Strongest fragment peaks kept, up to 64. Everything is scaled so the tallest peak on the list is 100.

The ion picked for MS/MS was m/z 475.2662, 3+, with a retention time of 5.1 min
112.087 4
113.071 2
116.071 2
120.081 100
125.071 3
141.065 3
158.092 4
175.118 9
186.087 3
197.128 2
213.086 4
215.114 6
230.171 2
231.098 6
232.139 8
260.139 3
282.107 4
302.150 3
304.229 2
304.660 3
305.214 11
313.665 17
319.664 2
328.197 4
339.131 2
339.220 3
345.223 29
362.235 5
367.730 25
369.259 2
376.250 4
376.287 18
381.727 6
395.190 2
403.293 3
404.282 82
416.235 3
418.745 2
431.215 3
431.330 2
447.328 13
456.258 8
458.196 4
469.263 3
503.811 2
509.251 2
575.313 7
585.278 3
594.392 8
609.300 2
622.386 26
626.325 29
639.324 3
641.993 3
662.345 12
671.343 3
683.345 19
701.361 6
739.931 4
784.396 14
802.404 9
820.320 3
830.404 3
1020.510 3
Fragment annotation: {"112.087": "R-NH3 immonium", "113.071": "int(T(-h2o)G-CO)", "120.081": "F immonium", "141.065": "int(T(-h2o)G)", "158.092": "y1-NH3", "175.118": "y1", "213.086": "int(TE-H2O)", "215.114": "y2-NH3", "231.098": "int(TE)", "232.139": "y2", "302.150": "int(AFT(-h2o))", "305.214": "cleaved tag", "328.197": "y3-NH3", "345.223": "y3", "376.287": "a1", "404.282": "b1", "431.215": "int(STEI)", "447.328": "a2", "456.258": "y4-H2O", "469.263": "p-H2O(3+)", "575.313": "y5", "594.392": "a3", "622.386": "b3", "662.345": "y6", "701.361": "y7-H2O", "784.396": "y8-H2O", "802.404": "y8", "1020.510": "y10"}
Top candidate: (tmtpro)-VAFT(-h2o)GSTEIGR
Reliability: 55%
Competing matches: (tmtpro)-VAFTGS(-h2o)TEIGR (15%)
Too few site-determining ions to place the modification firmly.
Observed mass: 1422.777 Da

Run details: The sample material stems from Homo sapiens. Sample details: run type: fraction series; material: spinal cord tissue; extract: high-pH reversed-phase peptide fraction; fraction: 86. Protease used: trypsin. Recorded with HCD fragmentation (instrument: Orbitrap Astral).